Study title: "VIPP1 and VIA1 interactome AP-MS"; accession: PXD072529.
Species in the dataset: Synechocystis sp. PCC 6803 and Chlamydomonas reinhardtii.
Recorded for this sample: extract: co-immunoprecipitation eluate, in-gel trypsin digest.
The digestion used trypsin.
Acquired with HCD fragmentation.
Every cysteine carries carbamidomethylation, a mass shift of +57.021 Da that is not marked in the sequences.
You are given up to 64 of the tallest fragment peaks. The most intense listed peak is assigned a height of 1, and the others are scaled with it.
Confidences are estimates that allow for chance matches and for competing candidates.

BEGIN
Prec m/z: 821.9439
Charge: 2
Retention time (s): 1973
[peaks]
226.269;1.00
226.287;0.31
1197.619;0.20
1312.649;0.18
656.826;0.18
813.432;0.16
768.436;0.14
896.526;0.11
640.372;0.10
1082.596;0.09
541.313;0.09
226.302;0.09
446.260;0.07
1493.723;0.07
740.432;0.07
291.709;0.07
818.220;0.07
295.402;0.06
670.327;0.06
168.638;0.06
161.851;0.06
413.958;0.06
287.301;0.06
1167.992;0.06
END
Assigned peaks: 446.26 is y4; 541.31 is b5; 640.37 is b6; 656.83 is b12²⁺; 768.44 is b7; 813.43 is prec-NH3²⁺; 896.53 is b8; 1082.60 is b10; 1197.62 is b11; 1312.65 is b12
Sequence: RAELAVQKGEDDLAK
Confidence: secure
Other contenders: n/a
Chemical formula: C69H119N21O25 | Theoretical neutral mass: 1641.8686 Da | Error: +2.8 ppm | Matched intensity: 38% | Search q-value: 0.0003 | Protein: Chloroplast vesicle-inducing protein in plastids 1 (CHLRE_13g583550v5, Q66YD0) | Residues: 111-125 | Precursor neutral mass: 1641.873 Da